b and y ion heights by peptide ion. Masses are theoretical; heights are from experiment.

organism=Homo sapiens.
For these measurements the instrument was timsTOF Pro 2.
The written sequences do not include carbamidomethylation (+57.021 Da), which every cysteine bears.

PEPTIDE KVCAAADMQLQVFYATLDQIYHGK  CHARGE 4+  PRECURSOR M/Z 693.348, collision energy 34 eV
<pre>
341.193 | 45 (y3)
358.673 | 91 (b7^2+)
504.257 | 20 (y4)
530.276 | 18 (b5)
573.301 | 45 (y10^2+)
601.313 | 100 (b6)
716.340 | 40 (b7)
777.901 | 91 (y13^2+)
860.426 | 64 (y7)
975.439 | 22 (b9)
1074.558 | 18 (y9)
1145.595 | 73 (y10)
1308.658 | 20 (y11)
1321.641 | 58 (y23^2+)
</pre>

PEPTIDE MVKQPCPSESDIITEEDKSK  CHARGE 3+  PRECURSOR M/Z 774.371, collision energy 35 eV
<pre>
362.240 | 30 (y3)
475.245 | 14 (y8^2+)
487.270 | 68 (b4)
572.760 | 100 (b10^2+)
836.400 | 41 (y7)
1045.999 | 44 (y18^2+)
1480.701 | 32 (y13)
</pre>

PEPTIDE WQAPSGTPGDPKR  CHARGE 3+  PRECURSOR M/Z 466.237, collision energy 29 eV
<pre>
315.145 | 72 (b2)
386.182 | 68 (b3)
400.267 | 100 (y3)
483.235 | 50 (b4)
515.294 | 45 (y4)
572.315 | 30 (y5)
669.368 | 49 (y6)
914.469 | 24 (y9)
</pre>

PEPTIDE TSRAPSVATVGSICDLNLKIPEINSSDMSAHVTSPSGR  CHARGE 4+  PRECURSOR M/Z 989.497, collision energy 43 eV
<pre>
416.225 | 32 (y4)
420.720 | 62 (y8^2+)
436.235 | 52 (b9^2+)
456.238 | 22 (y9^2+)
499.754 | 43 (y10^2+)
503.257 | 26 (y5)
513.278 | 71 (b5)
565.275 | 92 (y11^2+)
600.310 | 36 (b6)
604.305 | 29 (y6)
622.788 | 23 (y12^2+)
666.304 | 22 (y13^2+)
703.373 | 100 (y7)
770.416 | 11 (b8)
823.384 | 24 (y16^2+)
865.431 | 58 (b17^2+)
871.463 | 42 (b9)
911.469 | 10 (y9)
921.973 | 45 (b18^2+)
936.431 | 53 (y18^2+)
970.532 | 24 (b10)
992.973 | 40 (y19^2+)
998.501 | 48 (y10)
1027.553 | 11 (b11)
1042.562 | 24 (b20^2+)
1057.021 | 50 (y20^2+)
1114.585 | 62 (b12)
1170.584 | 26 (y22^2+)
1227.669 | 38 (b13)
1269.173 | 80 (b24^2+)
1284.640 | 45 (y24^2+)
1312.689 | 22 (b25^2+)
1364.655 | 35 (y25^2+)
1387.700 | 25 (b14)
1493.224 | 62 (y28^2+)
1532.676 | 21 (y15)
</pre>

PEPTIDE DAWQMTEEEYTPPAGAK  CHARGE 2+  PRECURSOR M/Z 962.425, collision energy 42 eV
<pre>
275.171 | 26 (y3)
346.208 | 12 (y4)
373.151 | 10 (b3)
443.261 | 18 (y5)
501.209 | 20 (b4)
540.314 | 100 (y6)
632.250 | 12 (b5)
641.362 | 47 (y7)
733.297 | 37 (b6)
804.425 | 23 (y8)
862.340 | 24 (b7)
933.468 | 4 (y9)
991.383 | 13 (b8)
1062.510 | 14 (y10)
1120.425 | 4 (b9)
1191.553 | 22 (y11)
1283.489 | 13 (b10)
1292.600 | 15 (y12)
1384.536 | 4 (b11)
1423.641 | 22 (y13)
1551.700 | 8 (y14)
</pre>

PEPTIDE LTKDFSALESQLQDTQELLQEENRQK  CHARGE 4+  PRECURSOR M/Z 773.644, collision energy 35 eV
<pre>
382.203 | 29 (b7^2+)
458.261 | 8 (b4)
466.233 | 34 (y7^2+)
503.266 | 26 (b9^2+)
545.315 | 63 (y4)
546.782 | 44 (b10^2+)
579.317 | 48 (y9^2+)
605.329 | 20 (b5)
610.812 | 62 (b11^2+)
643.839 | 37 (y10^2+)
667.354 | 33 (b12^2+)
674.358 | 40 (y5)
692.361 | 59 (b6)
707.868 | 10 (y11^2+)
758.392 | 60 (y12^2+)
763.398 | 68 (b7)
803.401 | 32 (y6)
815.905 | 26 (y13^2+)
876.483 | 47 (b8)
879.935 | 100 (y14^2+)
931.459 | 68 (y7)
936.477 | 53 (y15^2+)
1000.506 | 50 (y16^2+)
1005.525 | 48 (b9)
1044.022 | 35 (y17^2+)
1044.543 | 31 (y8)
1092.557 | 29 (b10)
1108.543 | 52 (y18^2+)
1157.627 | 42 (y9)
1220.616 | 44 (b11)
1286.670 | 15 (y10)
1333.700 | 40 (b12)
</pre>

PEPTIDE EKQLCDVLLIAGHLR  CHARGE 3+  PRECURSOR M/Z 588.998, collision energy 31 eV
<pre>
258.145 | 63 (b2)
386.203 | 59 (b3)
437.210 | 98 (b7^2+)
482.283 | 54 (y4)
493.752 | 13 (b8^2+)
550.294 | 26 (b9^2+)
553.320 | 100 (y5)
666.405 | 48 (y6)
774.345 | 60 (b6)
779.489 | 60 (y7)
873.413 | 33 (b7)
892.573 | 34 (y8)
986.498 | 83 (b8)
1099.582 | 25 (b9)
1266.699 | 13 (y11)
</pre>

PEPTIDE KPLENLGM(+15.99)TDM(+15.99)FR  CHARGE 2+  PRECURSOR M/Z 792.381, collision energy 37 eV
<pre>
339.239 | 55 (b3)
468.282 | 49 (b4)
469.223 | 37 (y3)
582.325 | 11 (b5)
584.250 | 48 (y4)
685.297 | 25 (y5)
695.409 | 100 (b6)
889.354 | 57 (y7)
1002.438 | 30 (y8)
1116.481 | 41 (y9)
1358.608 | 32 (y11)
</pre>